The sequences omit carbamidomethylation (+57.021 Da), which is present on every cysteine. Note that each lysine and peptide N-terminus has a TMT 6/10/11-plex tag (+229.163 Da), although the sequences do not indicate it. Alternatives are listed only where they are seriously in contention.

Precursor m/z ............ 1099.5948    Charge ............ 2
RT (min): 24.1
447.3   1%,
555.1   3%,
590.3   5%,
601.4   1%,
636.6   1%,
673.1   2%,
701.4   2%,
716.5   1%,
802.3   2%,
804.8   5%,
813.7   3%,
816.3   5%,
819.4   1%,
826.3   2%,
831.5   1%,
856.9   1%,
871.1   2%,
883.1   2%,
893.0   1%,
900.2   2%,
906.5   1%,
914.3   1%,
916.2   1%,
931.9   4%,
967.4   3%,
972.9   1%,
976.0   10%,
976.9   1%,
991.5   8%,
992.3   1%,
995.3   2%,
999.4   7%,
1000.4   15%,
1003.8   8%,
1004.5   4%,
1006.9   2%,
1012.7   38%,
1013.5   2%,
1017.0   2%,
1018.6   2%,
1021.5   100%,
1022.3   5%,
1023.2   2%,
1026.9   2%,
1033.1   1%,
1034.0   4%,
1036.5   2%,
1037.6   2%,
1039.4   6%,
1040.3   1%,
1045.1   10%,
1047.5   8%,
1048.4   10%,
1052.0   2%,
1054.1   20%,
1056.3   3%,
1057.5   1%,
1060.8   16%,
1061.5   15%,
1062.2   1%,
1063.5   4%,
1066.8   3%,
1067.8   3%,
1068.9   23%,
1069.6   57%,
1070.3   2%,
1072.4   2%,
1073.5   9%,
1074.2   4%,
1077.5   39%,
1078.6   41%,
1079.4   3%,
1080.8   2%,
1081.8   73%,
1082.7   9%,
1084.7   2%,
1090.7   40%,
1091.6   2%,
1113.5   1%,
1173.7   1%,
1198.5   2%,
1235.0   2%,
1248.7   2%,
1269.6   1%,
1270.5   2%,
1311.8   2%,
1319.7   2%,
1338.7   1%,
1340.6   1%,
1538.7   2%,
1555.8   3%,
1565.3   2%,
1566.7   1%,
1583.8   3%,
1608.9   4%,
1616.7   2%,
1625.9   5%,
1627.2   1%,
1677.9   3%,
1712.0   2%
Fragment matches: y5 = 590.3; y7 = 816.3; y13 = 1555.8; y14 = 1712.0; b6 = 1000.4; b11 = 1608.9; b15²⁺ = 1012.7; y13-NH3 = 1538.7; b12-H2O = 1677.9; parent-H2O²⁺ = 1090.7
Shortlist:
1. TRRPEMLLRPESCPAR (firm)
Modified residues: only the fixed ones | Chemical formula: C89[13C]4H161N30[15N]O26S2 | Theoretical neutral mass: 2197.1775 Da | Precursor error: -1.1 ppm | Backbone bonds with an ion: 6 of 15 | Protein's organism: Homo sapiens | Measured neutral mass: 2197.175 Da | Order taken from the database: T1-R2, P4-M6, L7-R9, P10-E11, S12-A15

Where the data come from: Organism of origin: Homo sapiens. Digested with trypsin. Spectra were recorded on Orbitrap Fusion using CID fragmentation. Fragment tolerance: 0.5 m/z.